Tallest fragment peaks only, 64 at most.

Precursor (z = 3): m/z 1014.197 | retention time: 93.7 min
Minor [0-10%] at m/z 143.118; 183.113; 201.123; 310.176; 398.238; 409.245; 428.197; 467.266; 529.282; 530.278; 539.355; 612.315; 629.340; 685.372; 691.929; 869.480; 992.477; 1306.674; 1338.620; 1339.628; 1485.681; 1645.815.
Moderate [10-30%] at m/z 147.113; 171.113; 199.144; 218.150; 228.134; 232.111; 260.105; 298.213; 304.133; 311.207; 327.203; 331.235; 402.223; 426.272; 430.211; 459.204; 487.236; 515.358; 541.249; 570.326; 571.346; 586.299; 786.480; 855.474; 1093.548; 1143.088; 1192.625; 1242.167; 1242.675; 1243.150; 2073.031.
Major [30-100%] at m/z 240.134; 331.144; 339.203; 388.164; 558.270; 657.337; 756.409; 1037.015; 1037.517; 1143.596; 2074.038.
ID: VAC[Carbamidomethyl]VQVVVIPC[Carbamidomethyl]GITNALSEEDRDALLAK
Assignment confidence: confident, 99%
Also possible: none
Modifications: carbamidomethylation on C3 and carbamidomethylation on C11
Formula: C130H222N36O43S2
Calculated mass: 3039.5733 Da
Bonds covered: 14 of 27
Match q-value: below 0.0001
Protein: Bifunctional glutamate/proline--tRNA ligase (EPRS1, A0AAA9TMZ2)
Residues: 1305-1332
Species: Bos taurus
Stretches of unproven order: V1-A2, P10-I13, T14-D21, R22-D23, A24-L25
Peak assignments:
  331.14 b3
  1037.52 y19++ iso1
  558.27 b5
  1037.02 y19++
  657.34 b6
  2074.04 y19 iso1
  1143.60 y21++ iso1
  388.16 C[Carbamidomethyl]VQ internal
  756.41 b7
  228.13 VQ internal
  1192.63 y22++
  426.27 VQVV internal
  327.20 VQV internal
  298.21 VVV internal
  199.14 VV internal
  1242.68 y23++ iso1
  430.21 b4
  1093.55 y20++
  2073.03 y19
  1143.09 y21++
  487.24 C[Carbamidomethyl]VQV internal
  855.47 b8
  515.36 y5
  786.48 y7
  541.25 b5-NH3
  260.11 C[Carbamidomethyl]V internal
  218.15 y2
  232.11 C[Carbamidomethyl]V-CO internal
  147.11 y1
  171.11 b2
  331.24 y3
  459.20 AC[Carbamidomethyl]VQ internal
  1242.17 y23++
  428.20 IPC[Carbamidomethyl]G internal
  629.34 a6
  143.12 a2
  530.28 a5
  1645.82 y15
  201.12 y2-NH3

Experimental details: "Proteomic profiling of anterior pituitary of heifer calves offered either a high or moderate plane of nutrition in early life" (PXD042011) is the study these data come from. Taxon: Bos taurus. Experimental condition: material: anterior pituitary; time: 21 weeks of age. Digestion was done with trypsin. Fragmentation: HCD; instrument: Q Exactive HF.